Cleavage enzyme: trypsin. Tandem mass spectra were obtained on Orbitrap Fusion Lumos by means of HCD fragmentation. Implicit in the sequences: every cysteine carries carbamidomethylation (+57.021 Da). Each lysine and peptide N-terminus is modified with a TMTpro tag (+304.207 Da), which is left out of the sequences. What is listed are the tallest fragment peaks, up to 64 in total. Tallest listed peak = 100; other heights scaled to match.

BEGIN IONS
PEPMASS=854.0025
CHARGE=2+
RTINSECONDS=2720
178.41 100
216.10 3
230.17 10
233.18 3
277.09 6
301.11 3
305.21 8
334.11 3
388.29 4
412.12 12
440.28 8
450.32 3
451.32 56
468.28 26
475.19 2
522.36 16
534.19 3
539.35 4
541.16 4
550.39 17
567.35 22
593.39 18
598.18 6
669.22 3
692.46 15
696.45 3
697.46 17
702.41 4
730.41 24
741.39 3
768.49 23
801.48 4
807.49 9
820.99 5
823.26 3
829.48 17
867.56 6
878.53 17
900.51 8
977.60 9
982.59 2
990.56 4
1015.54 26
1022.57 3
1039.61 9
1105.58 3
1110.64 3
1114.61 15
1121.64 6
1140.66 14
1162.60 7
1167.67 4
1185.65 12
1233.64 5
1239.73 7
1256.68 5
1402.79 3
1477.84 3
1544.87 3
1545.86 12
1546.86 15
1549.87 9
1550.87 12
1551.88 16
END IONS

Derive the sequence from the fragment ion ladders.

Precursor at m/z 854.0025 and 2+, hence neutral mass 1705.990 Da.

In the y series, reading runs from the C-terminus and begins at water plus a proton (19.018):
y1 451.32: +432.30 = K(+304.21)
y2 522.36: +71.04 = A
y3 593.39: +71.03 = A
y4 692.46: +99.07 = V
y5 807.49: +115.03 = D
y6 878.53: +71.04 = A
y7 977.60: +99.07 = V
y8 1140.66: +163.06 = Y
y9 1239.73: +99.07 = V
What is left from the last y ion to MH+: 467.27 = Y with the terminal +304.21

b series (read from the N-terminus; start 1.007, a proton):
b1 468.28: +467.27 = Y with the terminal +304.21
b2 567.35: +99.07 = V
b3 730.41: +163.06 = Y
b4 829.48: +99.07 = V
b5 900.51: +71.03 = A
b6 1015.54: +115.03 = D
b7 1114.61: +99.07 = V
b8 1185.65: +71.04 = A
b9 1256.68: +71.03 = A
From the last b ion up to MH+ less water: 432.31 = K(+304.21)

Peptide: YVYVADVAAK | calculated mass: 1705.990 Da.

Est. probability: 0.99
Fragment ions:
- 305.21: whole tag
- 440.28: a1
- 451.32: y1
- 468.28: b1
- 522.36: y2
- 539.35: a2
- 567.35: b2
- 593.39: y3
- 692.46: y4
- 702.41: a3
- 730.41: b3
- 801.48: a4
- 807.49: y5
- 829.48: b4
- 878.53: y6
- 900.51: b5
- 977.60: y7
- 1015.54: b6
- 1114.61: b7
- 1140.66: y8
- 1185.65: b8
- 1239.73: y9
- 1256.68: b9